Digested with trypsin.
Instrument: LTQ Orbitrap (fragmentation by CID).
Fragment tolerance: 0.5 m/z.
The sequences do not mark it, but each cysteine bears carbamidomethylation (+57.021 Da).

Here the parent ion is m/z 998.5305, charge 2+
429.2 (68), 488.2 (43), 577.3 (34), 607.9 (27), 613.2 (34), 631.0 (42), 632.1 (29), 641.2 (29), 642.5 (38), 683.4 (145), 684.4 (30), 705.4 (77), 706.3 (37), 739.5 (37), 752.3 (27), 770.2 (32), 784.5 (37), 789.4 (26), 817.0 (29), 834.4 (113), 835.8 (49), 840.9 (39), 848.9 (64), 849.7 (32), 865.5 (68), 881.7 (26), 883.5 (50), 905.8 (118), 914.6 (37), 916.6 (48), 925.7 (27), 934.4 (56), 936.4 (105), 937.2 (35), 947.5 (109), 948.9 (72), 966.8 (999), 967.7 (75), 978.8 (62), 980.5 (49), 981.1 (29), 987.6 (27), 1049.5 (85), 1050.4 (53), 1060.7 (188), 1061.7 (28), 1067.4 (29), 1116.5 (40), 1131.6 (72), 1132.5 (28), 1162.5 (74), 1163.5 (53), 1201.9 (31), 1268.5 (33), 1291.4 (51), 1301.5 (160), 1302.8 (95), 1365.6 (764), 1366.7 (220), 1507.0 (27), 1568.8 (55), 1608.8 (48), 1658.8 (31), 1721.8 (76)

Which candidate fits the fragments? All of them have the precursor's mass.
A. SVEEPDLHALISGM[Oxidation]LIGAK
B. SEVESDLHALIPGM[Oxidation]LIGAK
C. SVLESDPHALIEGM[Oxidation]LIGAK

C.

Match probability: 0.99
What each peak is: 705.4 (y7); 834.4 (y8); 947.5 (y9); 1060.7 (y10); 1131.6 (y11); 1365.6 (y13); 683.4 (y13^2); 784.5 (y15^2); 848.9 (y16^2); 905.8 (y17^2); 429.2 (b4); 865.5 (b8); 936.4 (b9); 1049.5 (b10); 1162.5 (b11); 1608.8 (b15); 1721.8 (b16); 613.2 (b6-H2O); 488.2 (a5); 706.3 (y7 iso1); 1050.4 (b10 iso1); 1061.7 (y10 iso1); 1132.5 (y11 iso1); 1163.5 (b11 iso1); 1366.7 (y13 iso1)